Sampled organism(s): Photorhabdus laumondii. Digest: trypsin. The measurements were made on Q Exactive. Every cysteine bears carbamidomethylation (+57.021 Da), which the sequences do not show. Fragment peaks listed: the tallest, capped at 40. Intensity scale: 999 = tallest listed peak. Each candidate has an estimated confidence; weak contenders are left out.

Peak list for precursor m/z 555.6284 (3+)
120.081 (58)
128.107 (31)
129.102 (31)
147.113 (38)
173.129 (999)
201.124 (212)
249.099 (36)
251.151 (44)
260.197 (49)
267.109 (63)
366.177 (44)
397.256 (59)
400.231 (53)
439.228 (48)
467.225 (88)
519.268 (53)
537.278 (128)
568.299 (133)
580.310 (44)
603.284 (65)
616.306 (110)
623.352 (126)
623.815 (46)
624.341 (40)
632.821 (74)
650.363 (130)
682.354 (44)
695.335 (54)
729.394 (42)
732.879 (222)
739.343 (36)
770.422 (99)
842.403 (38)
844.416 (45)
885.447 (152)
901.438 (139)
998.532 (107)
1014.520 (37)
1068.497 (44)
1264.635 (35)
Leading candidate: SLTVEHIDFPEHLK, probability 99%
Modified residues: none
Elemental formula: C76H117N19O23
Error: +3.8 ppm
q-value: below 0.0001
Protein: ADP-L-glycero-D-manno-heptose-6-epimerase (hldD, Q7MY46)
Species: Photorhabdus laumondii
Stretches of unproven order: S1-L2, P10-E11
Marked peaks: imm F 120.081 | y_1-H2O 129.102 | y_1 147.113 | a_2 173.129 | b_2 201.124 | int EH-H2O 249.099 | int HI 251.151 | y_2 260.197 | int EH 267.109 | int VEH 366.177 | y_3 397.256 | b_8-H2O++ 439.228 | int TVEH 467.225 | y_9++ 568.299 | y_5 623.352 | y_10-H2O++ 623.815 | y_10++ 632.821 | y_11++ 682.354 | y_12++ 732.879 | y_6 770.422 | y_7 885.447 | y_8 998.532 | y_10 1264.635